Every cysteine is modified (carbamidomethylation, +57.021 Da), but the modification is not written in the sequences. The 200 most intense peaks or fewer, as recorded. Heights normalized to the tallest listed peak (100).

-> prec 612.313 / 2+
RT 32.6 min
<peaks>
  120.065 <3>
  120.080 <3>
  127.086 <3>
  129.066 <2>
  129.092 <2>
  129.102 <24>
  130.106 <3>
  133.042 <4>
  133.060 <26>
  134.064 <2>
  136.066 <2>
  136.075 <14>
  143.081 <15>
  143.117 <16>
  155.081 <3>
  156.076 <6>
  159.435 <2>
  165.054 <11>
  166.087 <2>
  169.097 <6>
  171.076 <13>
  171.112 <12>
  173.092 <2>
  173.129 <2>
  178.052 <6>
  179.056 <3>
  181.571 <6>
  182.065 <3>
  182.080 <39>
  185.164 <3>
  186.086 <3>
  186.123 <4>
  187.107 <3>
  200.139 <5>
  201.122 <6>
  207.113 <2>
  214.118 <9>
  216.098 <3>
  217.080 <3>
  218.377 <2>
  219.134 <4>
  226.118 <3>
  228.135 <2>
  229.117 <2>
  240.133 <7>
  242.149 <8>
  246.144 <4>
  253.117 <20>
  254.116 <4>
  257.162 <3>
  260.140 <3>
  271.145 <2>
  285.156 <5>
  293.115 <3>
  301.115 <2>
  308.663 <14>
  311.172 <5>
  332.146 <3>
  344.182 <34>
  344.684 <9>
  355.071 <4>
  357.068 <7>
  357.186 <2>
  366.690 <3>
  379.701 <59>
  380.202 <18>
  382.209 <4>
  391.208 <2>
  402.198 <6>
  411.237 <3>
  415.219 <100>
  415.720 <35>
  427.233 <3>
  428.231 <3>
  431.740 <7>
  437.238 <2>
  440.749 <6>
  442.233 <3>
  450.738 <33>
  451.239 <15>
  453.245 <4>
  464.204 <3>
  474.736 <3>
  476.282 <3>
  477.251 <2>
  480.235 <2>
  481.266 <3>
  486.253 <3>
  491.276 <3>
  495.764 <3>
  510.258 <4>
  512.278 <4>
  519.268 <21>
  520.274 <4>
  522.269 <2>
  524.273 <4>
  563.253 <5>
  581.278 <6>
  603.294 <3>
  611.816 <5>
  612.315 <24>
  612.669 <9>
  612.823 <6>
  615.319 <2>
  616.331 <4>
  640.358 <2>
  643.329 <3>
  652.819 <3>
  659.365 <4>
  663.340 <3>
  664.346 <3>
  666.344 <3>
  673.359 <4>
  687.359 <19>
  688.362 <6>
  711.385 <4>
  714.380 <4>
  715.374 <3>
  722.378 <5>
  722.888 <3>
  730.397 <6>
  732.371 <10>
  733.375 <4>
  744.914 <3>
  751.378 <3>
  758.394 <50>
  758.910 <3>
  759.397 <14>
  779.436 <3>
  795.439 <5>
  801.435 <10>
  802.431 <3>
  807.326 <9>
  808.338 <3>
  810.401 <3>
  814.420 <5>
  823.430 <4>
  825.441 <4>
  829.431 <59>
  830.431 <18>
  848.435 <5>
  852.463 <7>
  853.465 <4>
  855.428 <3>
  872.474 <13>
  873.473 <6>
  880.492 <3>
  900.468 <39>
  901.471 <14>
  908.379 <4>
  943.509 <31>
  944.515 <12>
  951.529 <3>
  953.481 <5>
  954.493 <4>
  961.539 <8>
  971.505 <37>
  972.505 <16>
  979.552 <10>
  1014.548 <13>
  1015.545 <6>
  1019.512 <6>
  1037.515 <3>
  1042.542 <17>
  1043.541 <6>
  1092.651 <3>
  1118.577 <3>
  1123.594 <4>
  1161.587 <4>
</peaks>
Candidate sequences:
#1 RYAQPAAAAAAY (0.99)
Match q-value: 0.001 | Protein: RNA binding protein fox-1 homolog 3 (RBFOX3, A6NFN3) | Protein positions: 272-283 | Protein's organism: Homo sapiens | Neutral mass: 1222.611 Da | Order not fixed by the main ion series: R1-A3, P5-A6
Fragment matches:
136.08: imm. Y
143.08: internal-AA
169.10: internal-PA
182.08: y1+
214.12: internal-AAA
226.12: internal-QP
240.13: internal-PAA
253.12: y2+
285.16: internal-AAAA
311.17: internal-PAAA
344.18: b6++
344.68: b6++ M+1
379.70: b7++
380.20: b7++ M+1
382.21: internal-PAAAA
391.21: b3+
415.22: b8++
415.72: b8++ M+1
450.74: b9++
451.24: b9++ M+1
453.25: internal-PAAAAA
477.25: b10-H2O++
486.25: b10++
519.27: b4+
520.27: b4+ M+1
612.32: parent++
659.37: a6+
687.36: b6+
688.36: b6+ M+1
730.40: a7+
758.39: b7+
759.40: b7+ M+1
801.44: a8+
829.43: b8+
830.43: b8+ M+1
872.47: a9+
873.47: a9+ M+1
900.47: b9+
901.47: b9+ M+1
943.51: a10+
944.52: a10+ M+1
971.51: b10+
972.51: b10+ M+1
1014.55: a11+
1015.55: a11+ M+1
1042.54: b11+
1043.54: b11+ M+1

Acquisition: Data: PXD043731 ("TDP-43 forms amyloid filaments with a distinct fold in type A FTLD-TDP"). The sample was obtained from Homo sapiens. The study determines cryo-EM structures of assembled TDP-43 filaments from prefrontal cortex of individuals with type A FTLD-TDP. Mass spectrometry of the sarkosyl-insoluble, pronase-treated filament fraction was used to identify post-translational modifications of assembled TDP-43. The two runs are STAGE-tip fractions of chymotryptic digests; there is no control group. The enzyme used for digestion was chymotrypsin. Instrument used: Orbitrap Eclipse. Fragmentation used: HCD.